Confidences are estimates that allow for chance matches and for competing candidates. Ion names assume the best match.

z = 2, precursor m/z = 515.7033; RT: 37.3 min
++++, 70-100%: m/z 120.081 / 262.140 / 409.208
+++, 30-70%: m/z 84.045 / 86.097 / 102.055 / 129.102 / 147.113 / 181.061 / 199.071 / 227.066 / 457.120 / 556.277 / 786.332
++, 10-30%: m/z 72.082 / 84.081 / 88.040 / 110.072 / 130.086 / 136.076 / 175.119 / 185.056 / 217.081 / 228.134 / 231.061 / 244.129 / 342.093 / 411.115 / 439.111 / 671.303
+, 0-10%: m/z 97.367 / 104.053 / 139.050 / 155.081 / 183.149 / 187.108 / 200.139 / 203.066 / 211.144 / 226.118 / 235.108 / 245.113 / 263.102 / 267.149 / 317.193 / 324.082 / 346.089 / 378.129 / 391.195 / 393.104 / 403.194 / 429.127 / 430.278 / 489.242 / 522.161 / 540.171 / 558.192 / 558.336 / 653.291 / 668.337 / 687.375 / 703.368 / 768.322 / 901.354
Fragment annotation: 147.113 = y1 | 262.140 = y2 | 409.208 = y3 | 556.277 = y4 | 671.303 = y5 | 786.332 = y6 | 901.354 = y7 | 129.102 = y1-H2O | 130.086 = y1-NH3 | 244.129 = y2-H2O | 245.113 = y2-NH3 | 391.195 = y3-H2O | 653.291 = y5-H2O | 768.322 = y6-H2O | 227.066 = b2-H2O | 342.093 = b3-H2O | 457.120 = b4-H2O | 102.055 = a1 | 217.081 = a2 | 203.066 = int. DD-CO | 231.061 = int. DD | 235.108 = int. DF-CO | 263.102 = int. DF | 346.089 = int. DDD | 378.129 = int. DDF | 84.045 = immonium E-H2O | 84.081 = immonium K-NH3 | 88.040 = immonium D | 120.081 = immonium F
Suggested sequence: EDDDFFDK - 99%
Mods: none
Formula: C45H59N9O19
Mass error: -0.7 ppm
Cleavages seen: 7 of 7
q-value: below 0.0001
Precursor neutral mass: 1029.392 Da
Residues whose order the peaks leave open: none

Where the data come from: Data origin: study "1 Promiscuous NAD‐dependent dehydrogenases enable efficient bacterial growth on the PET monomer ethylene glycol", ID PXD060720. Derived from Paracoccus denitrificans SD1. Sample conditions: material: cells. Digestion was done with trypsin. Acquisition: HCD on Orbitrap Exploris 480.